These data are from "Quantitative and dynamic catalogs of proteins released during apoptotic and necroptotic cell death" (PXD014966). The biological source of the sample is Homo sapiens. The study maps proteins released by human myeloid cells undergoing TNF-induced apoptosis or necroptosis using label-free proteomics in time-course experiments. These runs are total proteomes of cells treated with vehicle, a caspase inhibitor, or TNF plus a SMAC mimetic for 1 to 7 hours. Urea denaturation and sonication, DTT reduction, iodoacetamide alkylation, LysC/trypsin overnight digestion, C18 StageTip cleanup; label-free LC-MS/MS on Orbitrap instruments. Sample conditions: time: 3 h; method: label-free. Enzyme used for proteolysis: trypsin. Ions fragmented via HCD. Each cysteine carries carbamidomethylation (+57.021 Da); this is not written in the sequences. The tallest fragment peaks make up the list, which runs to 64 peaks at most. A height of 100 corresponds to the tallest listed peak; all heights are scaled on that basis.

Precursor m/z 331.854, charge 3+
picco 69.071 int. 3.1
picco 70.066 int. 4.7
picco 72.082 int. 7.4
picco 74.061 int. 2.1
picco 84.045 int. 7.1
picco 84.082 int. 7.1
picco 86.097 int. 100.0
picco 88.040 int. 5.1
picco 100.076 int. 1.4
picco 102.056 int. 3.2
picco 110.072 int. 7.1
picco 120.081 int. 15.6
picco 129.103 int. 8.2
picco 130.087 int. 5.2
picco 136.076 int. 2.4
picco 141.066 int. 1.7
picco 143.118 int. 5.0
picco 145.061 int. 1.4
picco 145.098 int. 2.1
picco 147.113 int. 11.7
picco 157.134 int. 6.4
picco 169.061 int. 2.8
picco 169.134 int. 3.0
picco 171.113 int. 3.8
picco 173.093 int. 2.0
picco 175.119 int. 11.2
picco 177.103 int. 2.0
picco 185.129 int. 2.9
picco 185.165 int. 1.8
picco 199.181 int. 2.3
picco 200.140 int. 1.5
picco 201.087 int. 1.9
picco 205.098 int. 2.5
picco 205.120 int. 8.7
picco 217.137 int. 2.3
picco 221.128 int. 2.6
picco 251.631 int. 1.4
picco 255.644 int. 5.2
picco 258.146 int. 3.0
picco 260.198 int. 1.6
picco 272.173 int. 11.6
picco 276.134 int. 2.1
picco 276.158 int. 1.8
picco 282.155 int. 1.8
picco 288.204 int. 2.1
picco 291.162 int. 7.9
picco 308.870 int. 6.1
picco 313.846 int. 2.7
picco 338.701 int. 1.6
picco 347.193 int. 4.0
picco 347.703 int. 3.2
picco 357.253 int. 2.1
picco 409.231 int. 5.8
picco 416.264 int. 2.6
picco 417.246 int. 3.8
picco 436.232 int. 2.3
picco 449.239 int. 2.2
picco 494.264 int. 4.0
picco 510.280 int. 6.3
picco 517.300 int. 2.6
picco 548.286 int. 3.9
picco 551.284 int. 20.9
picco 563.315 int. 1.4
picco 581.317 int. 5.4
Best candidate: EGLLATHPR (almost certain)
Elemental formula: C43H72N14O13
Calculated mass: 992.5403 Da
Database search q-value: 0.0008
Source protein: Microtubule-associated protein 1S (MAP1S, Q66K74)
Location: 485-493
Order taken from the database: E1-L3
Annotated peaks:
picco 69.071 int. 3.1 "?"
picco 70.066 int. 4.7 "imm P"
picco 72.082 int. 7.4 "?"
picco 74.061 int. 2.1 "imm T"
picco 84.045 int. 7.1 "imm E-H2O"
picco 84.082 int. 7.1 "?"
picco 86.097 int. 100.0 "imm L/I"
picco 88.040 int. 5.1 "?"
picco 100.076 int. 1.4 "?"
picco 102.056 int. 3.2 "a1"
picco 110.072 int. 7.1 "imm H"
picco 120.081 int. 15.6 "?"
picco 129.103 int. 8.2 "?"
picco 130.087 int. 5.2 "?"
picco 136.076 int. 2.4 "?"
picco 141.066 int. 1.7 "?"
picco 143.118 int. 5.0 "internal GL-CO"
picco 145.061 int. 1.4 "?"
picco 145.098 int. 2.1 "internal AT-CO"
picco 147.113 int. 11.7 "?"
picco 157.134 int. 6.4 "internal LA-CO"
picco 169.061 int. 2.8 "b2-H2O"
picco 169.134 int. 3.0 "?"
picco 171.113 int. 3.8 "internal GL"
picco 173.093 int. 2.0 "internal AT"
picco 175.119 int. 11.2 "y1"
picco 177.103 int. 2.0 "?"
picco 185.129 int. 2.9 "internal LA"
picco 185.165 int. 1.8 "?"
picco 199.181 int. 2.3 "?"
picco 200.140 int. 1.5 "?"
picco 201.087 int. 1.9 "?"
picco 205.098 int. 2.5 "?"
picco 205.120 int. 8.7 "y3 2+"
picco 217.137 int. 2.3 "?"
picco 221.128 int. 2.6 "?"
picco 251.631 int. 1.4 "?"
picco 255.644 int. 5.2 "y4 2+"
picco 258.146 int. 3.0 "?"
picco 260.198 int. 1.6 "?"
picco 272.173 int. 11.6 "y2"
picco 276.134 int. 2.1 "?"
picco 276.158 int. 1.8 "?"
picco 282.155 int. 1.8 "y5-H2O 2+"
picco 288.204 int. 2.1 "?"
picco 291.162 int. 7.9 "y5 2+"
picco 308.870 int. 6.1 "?"
picco 313.846 int. 2.7 "?"
picco 338.701 int. 1.6 "y6-H2O 2+"
picco 347.193 int. 4.0 "?"
picco 347.703 int. 3.2 "y6 2+"
picco 357.253 int. 2.1 "?"
picco 409.231 int. 5.8 "y3"
picco 416.264 int. 2.6 "?"
picco 417.246 int. 3.8 "?"
picco 436.232 int. 2.3 "?"
picco 449.239 int. 2.2 "?"
picco 494.264 int. 4.0 "?"
picco 510.280 int. 6.3 "y4"
picco 517.300 int. 2.6 "?"
picco 548.286 int. 3.9 "?"
picco 551.284 int. 20.9 "?"
picco 563.315 int. 1.4 "?"
picco 581.317 int. 5.4 "y5"